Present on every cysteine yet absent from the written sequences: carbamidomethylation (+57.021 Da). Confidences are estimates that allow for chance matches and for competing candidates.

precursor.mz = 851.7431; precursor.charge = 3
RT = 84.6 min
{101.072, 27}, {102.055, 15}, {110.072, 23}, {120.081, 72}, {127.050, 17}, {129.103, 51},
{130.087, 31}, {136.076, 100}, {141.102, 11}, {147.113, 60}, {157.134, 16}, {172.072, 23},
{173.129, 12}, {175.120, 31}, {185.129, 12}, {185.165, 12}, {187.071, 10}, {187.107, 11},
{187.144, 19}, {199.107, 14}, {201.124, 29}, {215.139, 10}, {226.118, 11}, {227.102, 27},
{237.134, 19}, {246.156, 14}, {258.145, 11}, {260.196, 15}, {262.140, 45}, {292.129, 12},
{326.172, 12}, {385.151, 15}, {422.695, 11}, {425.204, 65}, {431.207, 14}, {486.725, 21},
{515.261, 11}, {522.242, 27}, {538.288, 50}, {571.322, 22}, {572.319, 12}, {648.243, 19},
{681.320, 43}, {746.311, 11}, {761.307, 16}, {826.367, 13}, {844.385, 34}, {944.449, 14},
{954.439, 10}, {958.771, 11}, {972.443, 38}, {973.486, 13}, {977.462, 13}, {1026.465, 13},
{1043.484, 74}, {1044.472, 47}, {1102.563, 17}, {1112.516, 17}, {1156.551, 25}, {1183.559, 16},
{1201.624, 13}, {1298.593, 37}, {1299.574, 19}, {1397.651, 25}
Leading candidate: VHTVEDYQAIVDAEW[+31.9898]NILYDK - fairly confident, 85%
Share of listed intensity explained: 62%
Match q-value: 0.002
Source protein: T-complex protein 1 subunit eta (CCT7, Q99832)
Residues whose order the peaks leave open: V1-H2, T3-D6, E14-I17
Peak labels: 147.113 y1, 262.140 y2, 425.204 y3, 538.288 y4, 1112.516 y8, 1183.559 y9, 1298.593 y10, 1397.651 y11, 237.134 b2, 681.320 b6, 844.385 b7, 422.695 b7++, 972.443 b8, 486.725 b8++, 1043.484 b9, 522.242 b9++, 129.103 y1-H2O, 130.087 y1-NH3, 826.367 b7-H2O, 954.439 b8-H2O, 944.449 a8, 157.134 internal AI-CO, 173.129 internal TV-CO, 185.129 internal AI, 187.071 internal DA, 201.124 internal TV, 292.129 internal YQ, 101.072 imm(Q), 102.055 imm(E), 110.072 imm(H), 136.076 imm(Y)

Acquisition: Source organism: Homo sapiens. Conditions of this sample: strain: VCaP; material: prostate cancer cell line. Cleaved with trypsin. The mass spectrometer used was Q Exactive Plus, with HCD as the fragmentation method.